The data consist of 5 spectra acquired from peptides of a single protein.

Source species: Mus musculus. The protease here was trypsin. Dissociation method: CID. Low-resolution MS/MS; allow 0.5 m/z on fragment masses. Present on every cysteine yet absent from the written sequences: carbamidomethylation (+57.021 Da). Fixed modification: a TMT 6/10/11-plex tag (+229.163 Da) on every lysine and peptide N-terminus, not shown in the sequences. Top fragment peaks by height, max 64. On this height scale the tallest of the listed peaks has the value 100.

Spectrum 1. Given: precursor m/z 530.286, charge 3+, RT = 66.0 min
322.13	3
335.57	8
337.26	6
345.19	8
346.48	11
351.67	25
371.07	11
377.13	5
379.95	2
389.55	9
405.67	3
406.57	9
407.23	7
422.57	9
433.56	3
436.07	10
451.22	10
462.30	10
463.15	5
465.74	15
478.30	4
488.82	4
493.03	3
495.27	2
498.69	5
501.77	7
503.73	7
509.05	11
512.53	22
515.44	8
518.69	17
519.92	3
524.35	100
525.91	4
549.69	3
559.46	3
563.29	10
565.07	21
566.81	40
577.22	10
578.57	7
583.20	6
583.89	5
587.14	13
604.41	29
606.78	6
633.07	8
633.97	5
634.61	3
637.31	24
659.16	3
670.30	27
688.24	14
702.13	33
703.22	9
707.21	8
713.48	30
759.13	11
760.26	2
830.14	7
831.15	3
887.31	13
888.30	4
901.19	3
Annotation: 322.13 y2 +FR | 436.07 y3 +N | 565.07 y4 +E | 702.13 y5 +H | 351.67 y5++ | 830.14 y6 +Q | 901.19 y7 +A | 451.22 y7++ | 606.78 y10++ +PLT | 377.13 b1 +F | 587.14 b3 +PL | 688.24 b4 +T | 887.31 b6 +AQ | 512.53 b7++ +H | 577.22 b8++ +E | 406.57 y6-H2O++ | 670.30 b4-H2O | 371.07 b5-H2O++ | 524.35 precursor-H2O+++ | 703.22 y5 M+1 | 831.15 y6 M+1 | 888.30 b6 M+1
Top candidate: FPLTAQHENFR (prob. 0.99)

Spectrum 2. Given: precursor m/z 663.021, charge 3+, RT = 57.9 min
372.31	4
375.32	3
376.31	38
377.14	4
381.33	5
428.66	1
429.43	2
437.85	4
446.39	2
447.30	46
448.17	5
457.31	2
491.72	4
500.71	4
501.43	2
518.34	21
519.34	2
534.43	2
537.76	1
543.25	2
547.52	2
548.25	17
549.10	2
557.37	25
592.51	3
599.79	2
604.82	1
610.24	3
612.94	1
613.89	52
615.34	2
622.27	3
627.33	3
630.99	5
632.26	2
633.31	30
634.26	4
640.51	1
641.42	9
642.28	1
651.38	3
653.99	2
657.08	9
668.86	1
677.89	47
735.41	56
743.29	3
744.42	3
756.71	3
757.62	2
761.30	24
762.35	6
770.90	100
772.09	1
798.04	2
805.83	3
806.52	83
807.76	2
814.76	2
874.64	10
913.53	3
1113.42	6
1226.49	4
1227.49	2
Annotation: 376.31 y1 +K | 447.30 y2 +A | 518.34 y3 +A | 633.31 y4 +D | 761.30 y5 +Q | 381.33 y5++ | 874.64 y6 +L | 437.85 y6++ | 913.53 b7 | 457.31 b7++ | 500.71 b8++ +S | 1113.42 b9 +L | 557.37 b9++ | 1226.49 b10 +L | 613.89 b10++ | 677.89 b11++ +Q | 735.41 b12++ +D | 770.90 b13++ +A | 806.52 b14++ +A | 615.34 y4-H2O | 743.29 y5-H2O | 744.42 y5-NH3 | 548.25 b9-H2O++ | 641.42 a5 | 657.08 precursor-H2O+++ | 377.14 y1 M+1 | 448.17 y2 M+1 | 519.34 y3 M+1 | 634.26 y4 M+1 | 762.35 y5 M+1 | 1227.49 b10 M+1
Top candidate: HGASSEDSLLQDAAK (prob. 0.99)

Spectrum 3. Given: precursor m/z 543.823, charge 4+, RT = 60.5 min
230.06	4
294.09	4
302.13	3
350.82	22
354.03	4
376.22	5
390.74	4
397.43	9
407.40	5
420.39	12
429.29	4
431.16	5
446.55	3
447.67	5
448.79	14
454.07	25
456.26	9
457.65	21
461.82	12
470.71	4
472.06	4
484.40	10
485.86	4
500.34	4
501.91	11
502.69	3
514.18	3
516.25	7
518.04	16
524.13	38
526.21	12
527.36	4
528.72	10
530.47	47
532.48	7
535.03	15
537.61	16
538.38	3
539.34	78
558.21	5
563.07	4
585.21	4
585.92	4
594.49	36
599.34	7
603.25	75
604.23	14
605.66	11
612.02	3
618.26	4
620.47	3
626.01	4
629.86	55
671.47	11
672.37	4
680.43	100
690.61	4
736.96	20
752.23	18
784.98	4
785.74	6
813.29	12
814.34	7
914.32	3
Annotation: 376.22 y1 +K | 532.48 y2 +R | 397.43 y4++ +NF | 461.82 y5++ +E | 530.47 y6++ +H | 594.49 y7++ +Q | 629.86 y8++ +A | 420.39 y8+++ | 680.43 y9++ +T | 454.07 y9+++ | 736.96 y10++ +L | 524.13 y11+++ +P | 456.26 b2 +LL | 603.25 b3 +F | 350.82 b4++ +P | 626.01 b9++ | 690.61 b10++ +E | 671.47 y9-H2O++ | 484.40 b7-H2O++ | 539.34 precursor-H2O++++ | 604.23 b3 M+1
Top candidate: LLFPLTAQHENFRK (prob. 0.99)

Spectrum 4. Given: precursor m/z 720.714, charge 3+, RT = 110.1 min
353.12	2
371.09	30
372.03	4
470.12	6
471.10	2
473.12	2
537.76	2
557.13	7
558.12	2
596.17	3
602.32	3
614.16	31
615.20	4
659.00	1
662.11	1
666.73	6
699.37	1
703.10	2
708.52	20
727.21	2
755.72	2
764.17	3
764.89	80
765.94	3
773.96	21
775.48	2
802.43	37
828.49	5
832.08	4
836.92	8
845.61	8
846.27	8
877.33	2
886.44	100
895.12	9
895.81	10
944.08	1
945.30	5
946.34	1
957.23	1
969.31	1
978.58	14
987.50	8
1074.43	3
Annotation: 371.09 y4 | 470.12 y5 +V | 557.13 y6 +S | 614.16 y7 +G | 945.30 b7 | 1074.43 b8 +E | 602.32 b9++ +E | 666.73 b10++ +E | 773.96 b12++ +TL | 802.43 b13++ +G | 895.81 b15++ +SV | 987.50 b17++ +PS | 596.17 y7-H2O | 708.52 b11-H2O++ | 764.89 b12-H2O++ | 836.92 b14-H2O++ | 886.44 b15-H2O++ | 978.58 b17-H2O++ | 372.03 y4 M+1 | 471.10 y5 M+1 | 558.12 y6 M+1 | 615.20 y7 M+1 | 946.34 b7 M+1
Top candidate: FADVLGLEEETLGSVPSPA (prob. 0.99)

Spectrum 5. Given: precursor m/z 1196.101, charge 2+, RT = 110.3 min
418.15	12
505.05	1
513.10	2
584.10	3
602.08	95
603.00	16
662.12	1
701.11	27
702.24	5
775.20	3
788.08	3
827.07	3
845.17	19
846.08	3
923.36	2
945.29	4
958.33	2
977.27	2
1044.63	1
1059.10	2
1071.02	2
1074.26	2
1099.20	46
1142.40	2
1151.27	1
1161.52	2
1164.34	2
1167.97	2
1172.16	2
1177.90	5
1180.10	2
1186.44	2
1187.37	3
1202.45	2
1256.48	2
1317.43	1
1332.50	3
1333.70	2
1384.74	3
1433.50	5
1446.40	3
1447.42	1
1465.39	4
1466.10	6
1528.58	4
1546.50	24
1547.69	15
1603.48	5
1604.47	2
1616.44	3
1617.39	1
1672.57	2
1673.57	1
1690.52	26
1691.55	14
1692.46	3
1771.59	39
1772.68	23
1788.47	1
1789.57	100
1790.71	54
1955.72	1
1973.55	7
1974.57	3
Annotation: 418.15 y4 | 602.08 y6 +PS | 701.11 y7 +V | 788.08 y8 +S | 845.17 y9 +G | 1446.40 y14 | 1616.44 y16 +GL | 662.12 b4 | 775.20 b5 +L | 945.29 b7 +GL | 1332.50 b10 +EEE | 1433.50 b11 +T | 1546.50 b12 +L | 1603.48 b13 +G | 1690.52 b14 +S | 1789.57 b15 +V | 1973.55 b17 +PS | 584.10 y6-H2O | 827.07 y9-H2O | 1528.58 b12-H2O | 1771.59 b15-H2O | 603.00 y6 M+1 | 702.24 y7 M+1 | 846.08 y9 M+1 | 1447.42 y14 M+1 | 1547.69 b12 M+1 | 1604.47 b13 M+1 | 1617.39 y16 M+1 | 1691.55 b14 M+1 | 1772.68 b15-H2O M+1 | 1790.71 b15 M+1 | 1974.57 b17 M+1
Top candidate: FADVLGLEEETLGSVPSPACA (prob. 0.99)

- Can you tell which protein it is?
  Ubiquitin carboxyl-terminal hydrolase isozyme L1 (Uchl1, Q9R0P9).

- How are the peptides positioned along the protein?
  FADVLGLEEETLGSVPSPA (28-46), FADVLGLEEETLGSVPSPACA (28-48), LLFPLTAQHENFRK (51-64), FPLTAQHENFR (53-63), HGASSEDSLLQDAAK (185-199).

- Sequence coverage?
  Sequence coverage is 22% (50 of 223 residues).